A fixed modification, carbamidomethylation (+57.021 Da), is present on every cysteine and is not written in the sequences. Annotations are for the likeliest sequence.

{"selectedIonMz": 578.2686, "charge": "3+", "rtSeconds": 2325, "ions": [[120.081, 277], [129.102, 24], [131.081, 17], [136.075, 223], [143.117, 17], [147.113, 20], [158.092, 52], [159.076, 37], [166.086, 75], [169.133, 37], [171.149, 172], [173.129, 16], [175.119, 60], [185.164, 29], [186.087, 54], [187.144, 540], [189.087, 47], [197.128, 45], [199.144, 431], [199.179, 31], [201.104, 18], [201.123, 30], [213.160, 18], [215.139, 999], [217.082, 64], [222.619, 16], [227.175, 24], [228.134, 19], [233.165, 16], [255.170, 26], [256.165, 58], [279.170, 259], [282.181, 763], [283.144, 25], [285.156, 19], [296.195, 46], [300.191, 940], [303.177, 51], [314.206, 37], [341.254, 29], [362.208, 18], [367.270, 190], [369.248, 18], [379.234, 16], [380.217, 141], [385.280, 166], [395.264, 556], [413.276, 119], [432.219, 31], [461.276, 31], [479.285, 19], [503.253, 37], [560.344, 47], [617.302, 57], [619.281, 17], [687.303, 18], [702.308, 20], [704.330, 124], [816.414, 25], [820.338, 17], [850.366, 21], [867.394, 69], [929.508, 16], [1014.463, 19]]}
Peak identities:
m/z 120.081: imm(F)
m/z 136.075: imm(Y)
m/z 704.330: y6+
m/z 867.394: y7+
m/z 217.082: b2+
m/z 175.119: y1+
m/z 617.302: y5+
m/z 158.092: y1-NH3+
m/z 303.177: y2+
m/z 189.087: a2+
m/z 503.253: y4+
m/z 432.219: y3+
m/z 850.366: y7-NH3+
m/z 1014.463: y8+
m/z 687.303: y6-NH3+
Match: SEINAGFFYSNAEQR (confidence 0.99)
Calculated mass: 1731.7853 Da; Intensity explained: 15%; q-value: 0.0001; Residues whose order the peaks leave open: S1-E2, I3-F7

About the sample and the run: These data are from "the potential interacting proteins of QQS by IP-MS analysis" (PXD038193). Sampled organism(s): Arabidopsis thaliana. Experimental condition: material: anthers; time: flower stage 12-15; genotype: QQS overexpression (35S:QQS-GFP); extract: anti-GFP immunoprecipitation. For digestion, trypsin was used. The instrument in this experiment was LTQ; ions were fragmented by HCD.